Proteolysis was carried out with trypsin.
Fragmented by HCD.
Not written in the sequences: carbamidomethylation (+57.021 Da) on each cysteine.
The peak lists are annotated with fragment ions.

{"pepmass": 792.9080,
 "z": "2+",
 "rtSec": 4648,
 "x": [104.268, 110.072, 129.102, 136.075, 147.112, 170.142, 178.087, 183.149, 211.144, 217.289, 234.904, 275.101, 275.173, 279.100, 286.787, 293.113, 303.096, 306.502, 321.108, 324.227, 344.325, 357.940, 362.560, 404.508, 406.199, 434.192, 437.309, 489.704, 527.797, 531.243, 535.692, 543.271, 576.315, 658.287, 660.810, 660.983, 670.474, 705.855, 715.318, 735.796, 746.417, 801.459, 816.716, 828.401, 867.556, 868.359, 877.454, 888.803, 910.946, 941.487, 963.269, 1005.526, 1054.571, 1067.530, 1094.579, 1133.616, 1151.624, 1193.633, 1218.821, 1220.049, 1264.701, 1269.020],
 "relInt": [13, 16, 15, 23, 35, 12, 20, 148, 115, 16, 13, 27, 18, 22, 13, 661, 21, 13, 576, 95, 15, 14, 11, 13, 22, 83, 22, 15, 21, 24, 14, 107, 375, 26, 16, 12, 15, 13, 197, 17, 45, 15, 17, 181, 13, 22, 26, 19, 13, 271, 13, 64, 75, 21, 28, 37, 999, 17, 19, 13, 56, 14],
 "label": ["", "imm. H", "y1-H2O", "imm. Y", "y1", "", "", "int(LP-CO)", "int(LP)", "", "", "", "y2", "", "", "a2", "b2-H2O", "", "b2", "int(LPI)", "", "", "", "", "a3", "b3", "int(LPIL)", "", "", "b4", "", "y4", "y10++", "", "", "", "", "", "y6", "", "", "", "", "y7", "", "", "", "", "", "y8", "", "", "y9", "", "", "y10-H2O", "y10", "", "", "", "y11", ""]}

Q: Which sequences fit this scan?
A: (+42.01)-DYLPILLGDHMQK (0.99)

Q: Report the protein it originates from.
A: Lactoperoxidase (LPO, P22079), residues 428 to 440.

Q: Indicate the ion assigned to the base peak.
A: The ion y10 gives the peak at m/z 1151.624; it corresponds to the last 10 residues (PILLGDHMQK), charge 1+.